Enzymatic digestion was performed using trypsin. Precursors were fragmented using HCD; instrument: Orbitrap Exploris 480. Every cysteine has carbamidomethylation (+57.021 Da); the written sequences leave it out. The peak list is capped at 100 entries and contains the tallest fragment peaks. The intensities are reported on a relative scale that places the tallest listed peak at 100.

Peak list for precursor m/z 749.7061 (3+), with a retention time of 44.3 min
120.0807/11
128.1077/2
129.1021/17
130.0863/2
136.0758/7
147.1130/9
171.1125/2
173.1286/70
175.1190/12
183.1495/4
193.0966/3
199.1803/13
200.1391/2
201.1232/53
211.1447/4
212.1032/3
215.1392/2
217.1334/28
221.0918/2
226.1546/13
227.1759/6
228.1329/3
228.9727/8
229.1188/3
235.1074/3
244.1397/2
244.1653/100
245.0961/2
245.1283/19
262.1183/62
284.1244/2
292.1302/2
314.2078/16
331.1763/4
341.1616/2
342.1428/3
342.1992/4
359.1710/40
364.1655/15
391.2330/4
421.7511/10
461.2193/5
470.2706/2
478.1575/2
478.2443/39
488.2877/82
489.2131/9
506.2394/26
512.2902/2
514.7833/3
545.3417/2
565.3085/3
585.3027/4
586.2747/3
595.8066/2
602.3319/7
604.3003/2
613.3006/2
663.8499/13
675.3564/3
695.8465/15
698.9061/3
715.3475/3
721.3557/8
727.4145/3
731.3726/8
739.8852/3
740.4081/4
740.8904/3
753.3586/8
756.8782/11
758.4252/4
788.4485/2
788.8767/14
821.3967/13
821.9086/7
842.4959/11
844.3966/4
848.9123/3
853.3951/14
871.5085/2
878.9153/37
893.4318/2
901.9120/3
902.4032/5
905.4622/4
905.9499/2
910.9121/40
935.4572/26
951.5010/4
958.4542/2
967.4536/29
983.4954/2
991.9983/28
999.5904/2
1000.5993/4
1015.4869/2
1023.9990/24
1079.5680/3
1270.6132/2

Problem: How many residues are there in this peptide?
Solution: It has 20 residues.

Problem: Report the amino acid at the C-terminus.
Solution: R, that is, arginine.

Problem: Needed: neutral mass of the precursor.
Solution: Evaluating 3 × (m/z − 1.00728) gives 2246.096 Da.

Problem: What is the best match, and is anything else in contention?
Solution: TVLLDEADNM[Oxidation]TADAQQALRR [0.99]

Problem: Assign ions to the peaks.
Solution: a2 (173.1286); y1 (175.1190); b2 (201.1232); b3 (314.2078); LLD internal (342.1992); y7²⁺ (421.7511); DNM[Oxidation]T internal (478.1575); y9²⁺ (514.7833); y10²⁺ (565.3085); y12-CH4SO²⁺ (663.8499); y12²⁺ (695.8465); y13-CH4SO²⁺ (721.3557); y13²⁺ (753.3586); y14-CH4SO²⁺ (756.8782); y14²⁺ (788.8767); y15-CH4SO²⁺ (821.3967); y7 (842.4959); y15-H2O²⁺ (844.3966); y15²⁺ (853.3951); y16-CH4SO²⁺ (878.9153); y16-H2O²⁺ (901.9120); y16-NH3²⁺ (902.4032); y16²⁺ (910.9121); y17-CH4SO²⁺ (935.4572); y17-H2O²⁺ (958.4542); y17²⁺ (967.4536); y18-CH4SO²⁺ (991.9983); y18-NH3²⁺ (1015.4869); y18²⁺ (1023.9990)

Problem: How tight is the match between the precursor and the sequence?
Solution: Taking 749.7060 as the calculated m/z, the error equals +0.2 ppm.